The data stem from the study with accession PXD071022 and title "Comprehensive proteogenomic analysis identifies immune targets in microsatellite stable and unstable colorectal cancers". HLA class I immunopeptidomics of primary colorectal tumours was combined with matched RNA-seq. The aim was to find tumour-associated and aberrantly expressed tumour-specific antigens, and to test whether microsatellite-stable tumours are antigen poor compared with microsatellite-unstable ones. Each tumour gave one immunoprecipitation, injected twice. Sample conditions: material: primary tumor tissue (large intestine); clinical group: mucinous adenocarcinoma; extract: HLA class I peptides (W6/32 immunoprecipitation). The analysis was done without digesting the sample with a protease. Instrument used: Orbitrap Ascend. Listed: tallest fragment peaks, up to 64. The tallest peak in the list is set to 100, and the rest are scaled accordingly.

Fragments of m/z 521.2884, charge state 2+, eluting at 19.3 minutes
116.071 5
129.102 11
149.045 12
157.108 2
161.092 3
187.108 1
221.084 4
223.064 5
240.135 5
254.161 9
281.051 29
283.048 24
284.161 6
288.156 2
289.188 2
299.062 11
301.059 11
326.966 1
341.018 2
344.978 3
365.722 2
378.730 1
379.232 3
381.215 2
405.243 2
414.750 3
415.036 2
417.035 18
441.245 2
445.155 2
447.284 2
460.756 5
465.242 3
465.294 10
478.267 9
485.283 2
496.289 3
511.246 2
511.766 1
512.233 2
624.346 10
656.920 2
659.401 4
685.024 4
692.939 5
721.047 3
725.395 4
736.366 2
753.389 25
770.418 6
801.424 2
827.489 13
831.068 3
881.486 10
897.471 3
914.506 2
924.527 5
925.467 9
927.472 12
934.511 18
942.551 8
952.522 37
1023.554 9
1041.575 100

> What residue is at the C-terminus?
A, that is, alanine.

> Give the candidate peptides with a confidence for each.
RPELQEKAA
Certainty: 0.99

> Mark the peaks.
161.092 [y_2] | 240.135 [b_4-17^2+] | 254.161 [b_2] | 289.188 [y_3] | 441.245 [b_7^2+] | 496.289 [b_4] | 624.346 [b_5] | 725.395 [a_6] | 736.366 [b_6-17] | 753.389 [b_6] | 881.486 [b_7] | 924.527 [a_8] | 934.511 [b_8-18] | 952.522 [b_8] | 1041.575 [p]